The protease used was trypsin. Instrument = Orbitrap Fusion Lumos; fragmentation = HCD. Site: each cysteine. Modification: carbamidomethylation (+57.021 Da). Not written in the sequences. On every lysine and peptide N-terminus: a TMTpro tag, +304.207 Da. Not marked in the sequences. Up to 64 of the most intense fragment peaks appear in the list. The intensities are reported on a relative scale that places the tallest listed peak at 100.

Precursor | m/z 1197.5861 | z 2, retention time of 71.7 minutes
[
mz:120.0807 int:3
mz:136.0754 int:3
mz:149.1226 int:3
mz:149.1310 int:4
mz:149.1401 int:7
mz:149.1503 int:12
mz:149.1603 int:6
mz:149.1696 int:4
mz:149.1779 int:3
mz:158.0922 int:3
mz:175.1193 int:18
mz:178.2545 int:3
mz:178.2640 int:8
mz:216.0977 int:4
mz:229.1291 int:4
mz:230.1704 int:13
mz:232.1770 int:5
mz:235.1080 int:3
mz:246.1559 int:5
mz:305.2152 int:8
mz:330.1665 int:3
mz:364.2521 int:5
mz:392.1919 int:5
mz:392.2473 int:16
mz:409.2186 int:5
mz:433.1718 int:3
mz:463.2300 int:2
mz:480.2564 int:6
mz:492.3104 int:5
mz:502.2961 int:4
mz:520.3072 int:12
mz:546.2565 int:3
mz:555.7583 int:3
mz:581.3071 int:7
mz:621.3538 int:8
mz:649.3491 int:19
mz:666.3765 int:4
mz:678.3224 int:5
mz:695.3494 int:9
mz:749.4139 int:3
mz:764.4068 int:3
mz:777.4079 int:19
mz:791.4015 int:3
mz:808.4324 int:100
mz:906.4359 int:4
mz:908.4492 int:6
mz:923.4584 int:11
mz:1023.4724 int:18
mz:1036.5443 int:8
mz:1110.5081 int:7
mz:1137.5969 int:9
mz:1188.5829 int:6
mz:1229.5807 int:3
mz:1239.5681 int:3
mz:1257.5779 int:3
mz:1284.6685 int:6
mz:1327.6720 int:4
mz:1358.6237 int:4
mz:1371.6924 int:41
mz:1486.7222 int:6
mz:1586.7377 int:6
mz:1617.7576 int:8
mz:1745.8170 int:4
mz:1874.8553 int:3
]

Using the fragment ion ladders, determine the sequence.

Charge 2+ and m/z 1197.5861 put the neutral mass of the precursor at 2393.158 Da.

From a start of water plus a proton (19.018), the y ions read from the C-terminal end:
y1 175.1193: +156.1015 = R
y2 246.1559: +71.0366 = A
y3 409.2186: +163.0627 = Y
y4 480.2564: +71.0378 = A
y5 581.3071: +101.0507 = T
y6 695.3494: +114.0423 = N
y7 808.4324: +113.0830 = L/I
y8 923.4584: +115.0260 = D
y9 1036.5443: +113.0859 = L/I
y10 1137.5969: +101.0526 = T
y11 1284.6685: +147.0716 = F
y12 1371.6924: +87.0239 = S
y13 1486.7222: +115.0298 = D
y14 1617.7576: +131.0354 = M
y15 1745.8170: +128.0594 = Q
y16 1874.8553: +129.0383 = E
What remains between the final y ion and the whole peptide (MH+)? 519.31 = a gap (could be N + T, or Q + S, after taking off the terminal +304.21, in either order)

The b series goes from the N-terminus, and its starting value is a proton (1.007):
b1 392.2473: +391.2400 = S with the terminal +304.21
b2 520.3072: +128.0599 = Q
b3 649.3491: +129.0419 = E
b4 777.4079: +128.0588 = Q
b5 908.4492: +131.0413 = M
b6 1023.4724: +115.0232 = D
b7 1110.5081: +87.0357 = S
b8 1257.5779: +147.0698 = F
b9 1358.6237: +101.0458 = T
b11 1586.7377: +228.1140 = a gap (could be D + L/I, or E + V, in either order)

The peptide matched here is SQEQMDSFTLDINTAYAR; its mass is calculated as 2393.149 Da. Caveat: nothing in these steps tells L from I.

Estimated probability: 0.99
Assigned peaks:
- 808.4324: y_7
- 1371.6924: y_12
- 777.4079: b_4
- 649.3491: b_3
- 175.1193: y_1
- 1023.4724: b_6
- 392.2473: b_1
- 520.3072: b_2
- 923.4584: y_8
- 1137.5969: y_10
- 695.3494: y_6
- 305.2152: cleaved tag
- 1036.5443: y_9
- 621.3538: a_3
- 1617.7576: y_14
- 581.3071: y_5
- 1110.5081: b_7
- 480.2564: y_4
- 1486.7222: y_13
- 1188.5829: parent-H2O^2
- 1586.7377: b_11
- 1284.6685: y_11
- 908.4492: b_5
- 392.1919: y_3-NH3
- 678.3224: y_6-NH3
- 364.2521: a_1
- 492.3104: a_2
- 409.2186: y_3
- 246.1559: y_2
- 1745.8170: y_15
- 906.4359: y_8-NH3
- 216.0977: internal NT
- 229.1291: y_2-NH3
- 1358.6237: b_9
- 502.2961: b_2-H2O
- 1257.5779: b_8
- 158.0922: y_1-NH3
- 1874.8553: y_16
- 1229.5807: a_8
- 1239.5681: b_8-H2O
- 791.4015: y_7-NH3
- 136.0754: immonium Y
- 235.1080: internal SF
- 330.1665: internal TLD
- 120.0807: immonium F
- 749.4139: a_4
- 463.2300: y_4-NH3